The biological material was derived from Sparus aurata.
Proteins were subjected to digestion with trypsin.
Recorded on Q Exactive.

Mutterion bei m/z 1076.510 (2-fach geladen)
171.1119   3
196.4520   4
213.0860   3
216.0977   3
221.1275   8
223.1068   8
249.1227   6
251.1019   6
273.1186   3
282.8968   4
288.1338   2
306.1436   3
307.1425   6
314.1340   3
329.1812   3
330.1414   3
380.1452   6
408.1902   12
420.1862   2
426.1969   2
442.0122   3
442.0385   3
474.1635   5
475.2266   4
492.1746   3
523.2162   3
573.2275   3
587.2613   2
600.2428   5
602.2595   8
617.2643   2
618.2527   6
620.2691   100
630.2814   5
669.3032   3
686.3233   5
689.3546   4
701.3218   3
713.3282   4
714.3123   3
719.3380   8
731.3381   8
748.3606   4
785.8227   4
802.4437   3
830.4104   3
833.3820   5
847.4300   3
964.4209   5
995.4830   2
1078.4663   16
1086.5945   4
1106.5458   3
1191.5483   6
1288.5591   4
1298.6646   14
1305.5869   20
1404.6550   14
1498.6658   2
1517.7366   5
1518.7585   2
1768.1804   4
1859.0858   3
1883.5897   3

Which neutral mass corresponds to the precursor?
The m/z less the proton mass (1.00728), all multiplied by 2, is 2151.005 Da.

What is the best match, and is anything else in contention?
1) TFGNTNLVNLNMNVPDTC[+57.0215]K	99%

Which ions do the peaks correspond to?
| m/z | ion |
|---|---|
| 307.14 | y2 |
| 408.19 | y3 |
| 523.22 | y4 |
| 620.27 | y5 |
| 719.34 | y6 |
| 833.38 | y7 |
| 964.42 | y8 |
| 1078.47 | y9 |
| 1191.55 | y10 |
| 1305.59 | y11 |
| 1404.66 | y12 |
| 1517.74 | y13 |
| 249.12 | b2 |
| 306.14 | b3 |
| 420.19 | b4 |
| 748.36 | b7 |
| 847.43 | b8 |
| 602.26 | y5-H2O |
| 701.32 | y6-H2O |
| 1288.56 | y11-NH3 |
| 288.13 | b3-H2O |
| 617.26 | b6-H2O |
| 618.25 | b6-NH3 |
| 731.34 | b7-NH3 |
| 221.13 | a2 |
| 213.09 | int(PD) |
| 216.10 | int(NT) |
| 273.12 | int(GNT) |
| 314.13 | int(PDT) |
| 329.18 | int(TNL) |
| 330.14 | int(NTN) |
| 426.20 | int(NVPD) |
| 474.16 | int(PDTC[+57.0215]) |

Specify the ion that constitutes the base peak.
m/z 620.2691, ion y5, the last 5 residues (PDTCK), charge 1+.

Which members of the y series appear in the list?
y2, y3, y4, y5, y6, y7, y8, y9, y10, y11, y12 and y13.